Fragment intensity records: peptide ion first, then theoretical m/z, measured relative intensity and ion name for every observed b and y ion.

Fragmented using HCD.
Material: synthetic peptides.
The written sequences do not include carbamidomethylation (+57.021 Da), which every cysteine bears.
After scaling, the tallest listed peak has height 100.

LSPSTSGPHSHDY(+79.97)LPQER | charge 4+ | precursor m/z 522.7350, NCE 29
175.12	7	y1+
201.12	38	b2+
265.14	22	y4++
304.16	6	y2+
432.22	8	y3+
529.27	65	y4+
534.89	2	y13+++
568.58	9	y14+++
569.24	6	y8++
597.59	14	y15+++
612.76	5	y9++
629.94	100	y16+++
642.36	4	y5+
658.95	8	y17+++
681.29	7	y10++
729.81	9	y11++
758.32	15	y12++
801.84	26	y13++
852.36	41	y14++
885.39	5	y6+
895.88	56	y15++
1000.41	5	y7+

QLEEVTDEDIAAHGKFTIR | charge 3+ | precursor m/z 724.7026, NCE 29
175.12	5	y1+
242.15	14	b2+
371.19	8	b3+
429.75	8	y7++
500.24	2	b4+
500.79	6	y9++
557.33	13	y10++
614.84	6	y11++
679.36	18	y12++
721.44	17	y6+
736.88	30	y13++
787.40	100	y14++
836.94	44	y15++
858.49	12	y7+
892.43	6	b16++
901.46	30	y16++
929.53	6	y8+
965.98	52	y17++
1000.57	10	y9+
1022.52	3	y18++

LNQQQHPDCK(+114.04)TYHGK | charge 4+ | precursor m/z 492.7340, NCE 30
147.11	5	y1+
204.13	27	y2+
228.13	26	b2+
341.19	16	y3+
407.19	11	y9+++
504.24	35	y7++
580.93	16	y13+++
588.93	7	b13+++
605.30	23	y5+
607.94	48	b14+++
610.28	100	y9++
618.95	39	y14+++
678.81	30	y10++
742.84	10	y11++
806.87	23	y12++
1007.47	9	y7+
1219.55	12	y9+

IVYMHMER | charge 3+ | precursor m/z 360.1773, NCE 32
175.12	31	y1+
213.16	5	b2+
286.63	100	y4++
304.16	14	y2+
352.15	29	y5++
388.19	1	b6++
433.69	18	y6++
435.20	64	y3+
483.22	3	y7++
572.26	98	y4+
703.30	63	y5+
866.36	19	y6+